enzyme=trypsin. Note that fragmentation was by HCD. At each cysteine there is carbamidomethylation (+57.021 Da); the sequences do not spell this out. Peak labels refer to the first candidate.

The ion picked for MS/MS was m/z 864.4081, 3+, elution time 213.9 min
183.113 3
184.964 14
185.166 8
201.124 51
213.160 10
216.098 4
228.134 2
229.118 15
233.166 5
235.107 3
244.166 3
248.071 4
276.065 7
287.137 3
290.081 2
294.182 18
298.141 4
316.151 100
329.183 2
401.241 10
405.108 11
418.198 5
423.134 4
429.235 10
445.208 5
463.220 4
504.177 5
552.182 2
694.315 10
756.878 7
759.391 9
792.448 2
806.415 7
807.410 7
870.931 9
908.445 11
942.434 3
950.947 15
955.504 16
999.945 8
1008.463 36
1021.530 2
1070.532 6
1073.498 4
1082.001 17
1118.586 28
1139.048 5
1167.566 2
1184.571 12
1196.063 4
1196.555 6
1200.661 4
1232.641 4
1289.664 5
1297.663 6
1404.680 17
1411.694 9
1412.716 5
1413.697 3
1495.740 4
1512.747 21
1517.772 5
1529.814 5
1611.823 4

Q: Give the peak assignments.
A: y(2)+ +FK = 294.182, y(6)+ = 792.448, y(7)+ +Y = 955.504, y(8)+ +D = 1070.532, y(9)+ +N = 1184.571, y(10)+ +L = 1297.663, y(11)+ +N = 1411.694, y(12)+ +T = 1512.747, y(12)++ = 756.878, y(13)+ +V = 1611.823, y(13)++ = 806.415, y(14)++ +E = 870.931, y(15)++ +C = 950.947, y(16)++ +N(deam) = 1008.463, y(17)++ +F = 1082.001, y(19)++ +DL = 1196.063, b(2)+ +SL = 201.124, b(3)+ +D = 316.151, b(4)+ +L = 429.235, y(12)-NH3+ = 1495.740, y(15)-NH3++ = 942.434, y(16)-NH3++ = 999.945, y(17)-NH3++ = 1073.498, b(2)-H2O+ = 183.113, b(3)-H2O+ = 298.141, a(4)+ = 401.241, int. TN = 216.098, int. NL = 228.134, int. LD = 229.118, int. N(deam)C-CO = 248.071, int. N(deam)C = 276.065, int. CE = 290.081, int. TNL = 329.183, int. N(deam)CE = 405.108, int. FN(deam)C = 423.134, int. N(deam)CEV = 504.177, y(19)++ isotope = 1196.555

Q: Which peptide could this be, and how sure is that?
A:
1) SLDLFN(deam)CEVTNLNDYRENVFK | secure, 99%

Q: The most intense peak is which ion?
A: Ion: b(3)+. m/z: 316.151. Corresponds to the first 3 residues (SLD), charge 1+.

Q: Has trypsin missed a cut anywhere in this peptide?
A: Yes: after R16 (1 in all).

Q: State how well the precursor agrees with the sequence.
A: Expected m/z 864.4076; deviation +0.6 ppm.

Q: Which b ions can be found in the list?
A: b2, b3 and b4.